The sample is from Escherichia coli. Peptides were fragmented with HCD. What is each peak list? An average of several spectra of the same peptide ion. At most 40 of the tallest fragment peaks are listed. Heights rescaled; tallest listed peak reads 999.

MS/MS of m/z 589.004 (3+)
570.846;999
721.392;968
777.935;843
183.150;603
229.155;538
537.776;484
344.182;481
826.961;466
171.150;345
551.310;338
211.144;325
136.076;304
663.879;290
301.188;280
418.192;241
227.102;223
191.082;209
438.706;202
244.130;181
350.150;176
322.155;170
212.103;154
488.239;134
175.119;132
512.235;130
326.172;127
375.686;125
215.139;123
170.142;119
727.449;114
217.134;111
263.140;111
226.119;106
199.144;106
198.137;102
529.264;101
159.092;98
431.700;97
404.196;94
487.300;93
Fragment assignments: 175.119 y1, 183.150 a2, 211.144 b2, 326.172 int PLD, 487.300 y4, 512.235 int PLDAD, 551.310 y15^3, 570.846 y10^2, 663.879 y12^2, 721.392 y13^2, 777.935 y14^2
Best match: IPLDADLRAAIELAQR - strong
Elemental formula: C77H133N23O24 | Cleavages seen: 7 of 15 | From protein: Dual-action ribosomal maturation protein DarP (darP, P0A8X0) | Organism: Escherichia coli | Order taken from the database: A5-D6, L7-E12, L13-Q15